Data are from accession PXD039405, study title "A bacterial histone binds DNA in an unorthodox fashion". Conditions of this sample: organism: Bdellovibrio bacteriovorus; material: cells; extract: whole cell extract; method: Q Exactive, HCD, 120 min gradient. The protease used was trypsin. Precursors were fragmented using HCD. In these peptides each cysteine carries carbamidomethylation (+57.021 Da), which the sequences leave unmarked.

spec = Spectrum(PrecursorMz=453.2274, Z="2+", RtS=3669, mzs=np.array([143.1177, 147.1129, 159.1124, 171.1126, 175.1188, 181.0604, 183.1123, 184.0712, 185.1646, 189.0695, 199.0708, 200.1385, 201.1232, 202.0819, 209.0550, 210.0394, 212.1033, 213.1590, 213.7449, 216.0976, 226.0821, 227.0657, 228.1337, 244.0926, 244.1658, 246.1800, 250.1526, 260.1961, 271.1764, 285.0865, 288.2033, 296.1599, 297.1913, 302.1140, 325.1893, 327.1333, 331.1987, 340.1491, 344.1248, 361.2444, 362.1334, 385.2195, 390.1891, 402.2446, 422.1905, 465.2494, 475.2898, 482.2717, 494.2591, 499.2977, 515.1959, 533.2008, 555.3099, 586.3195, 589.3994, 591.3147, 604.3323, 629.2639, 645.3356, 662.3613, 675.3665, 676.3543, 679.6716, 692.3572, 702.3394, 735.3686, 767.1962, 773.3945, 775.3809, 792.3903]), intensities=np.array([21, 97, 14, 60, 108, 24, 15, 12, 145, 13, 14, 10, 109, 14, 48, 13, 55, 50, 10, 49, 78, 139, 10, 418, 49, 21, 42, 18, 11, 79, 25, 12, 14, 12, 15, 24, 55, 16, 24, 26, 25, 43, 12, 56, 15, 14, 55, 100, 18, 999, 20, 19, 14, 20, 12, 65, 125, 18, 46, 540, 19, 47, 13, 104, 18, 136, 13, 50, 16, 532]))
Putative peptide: DQYPNLR (0.99)
Modified residues: none | Chemical formula: C39H60N12O13 | Theoretical neutral mass: 904.4403 Da | Precursor error: -0.0 ppm | Bonds covered: 5 of 6 | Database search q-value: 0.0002 | Protein: Phenol 2-monooxygenase (Bd2437, Q6MKF7) | Observed mass: 904.440 Da
Explained peaks: 175.1188 is y1, 200.1385 is int. NL-28, 212.1033 is int. PN, 216.0976 is a2, 226.0821 is b2-18, 227.0657 is b2-17, 228.1337 is int. NL, 244.0926 is b2, 250.1526 is y4^2+, 271.1764 is y2-17, 288.2033 is y2, 325.1893 is int. PNL, 385.2195 is y3-17, 402.2446 is y3, 482.2717 is y4-17, 499.2977 is y4, 645.3356 is y5-17, 662.3613 is y5, 773.3945 is y6-17
Likely co-fragmented peptide: LGMENTLK/2 at m/z 453.24, with 147.1129 is y1, 171.1126 is b2, 260.1961 is y2, 361.2444 is y3, 475.2898 is y4, 604.3323 is y5, 735.3686 is y6, 792.3903 is y7